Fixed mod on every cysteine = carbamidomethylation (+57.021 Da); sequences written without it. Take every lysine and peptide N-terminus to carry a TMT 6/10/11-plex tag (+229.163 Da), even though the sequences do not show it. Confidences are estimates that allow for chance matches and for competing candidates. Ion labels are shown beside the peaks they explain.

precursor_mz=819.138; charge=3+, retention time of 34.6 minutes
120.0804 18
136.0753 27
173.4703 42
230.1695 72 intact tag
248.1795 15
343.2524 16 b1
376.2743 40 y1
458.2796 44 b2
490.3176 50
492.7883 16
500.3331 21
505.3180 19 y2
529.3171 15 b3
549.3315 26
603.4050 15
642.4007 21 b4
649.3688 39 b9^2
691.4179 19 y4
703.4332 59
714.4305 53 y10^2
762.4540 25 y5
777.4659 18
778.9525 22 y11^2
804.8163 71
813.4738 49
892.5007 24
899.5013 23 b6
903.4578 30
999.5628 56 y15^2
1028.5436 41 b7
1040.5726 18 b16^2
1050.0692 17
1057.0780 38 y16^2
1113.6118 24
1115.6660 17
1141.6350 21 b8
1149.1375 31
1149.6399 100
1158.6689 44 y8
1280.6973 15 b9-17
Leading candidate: LDALQEELRPWLASVEK
Confidence: near certain
Not ruled out: none found
Molecular formula: C106[13C]8H185N25[15N]2O32; Intensity explained: 49%; Bonds covered: 12 of 16; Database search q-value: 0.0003; Source protein: methionine--tRNA ligase (CTHT_0026690, G0S6M0); Position in protein: 221-237; Organism: Chaetomium thermophilum; Order not fixed by the main ion series: Q5-E6, P10-L12, S14-V15

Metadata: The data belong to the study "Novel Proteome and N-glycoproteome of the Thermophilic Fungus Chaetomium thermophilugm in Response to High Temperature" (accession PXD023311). The analysed material came from Thermochaetoides thermophila. Conditions of this sample: strain: CGMCC 3.17990; material: mycelium; medium: CCM medium; time: 3 days growth; temperature: 30, 50 and 55 °C mixed in one TMT set; fraction: 12. enzyme=trypsin. How were the spectra acquired? On Q Exactive Plus, using HCD.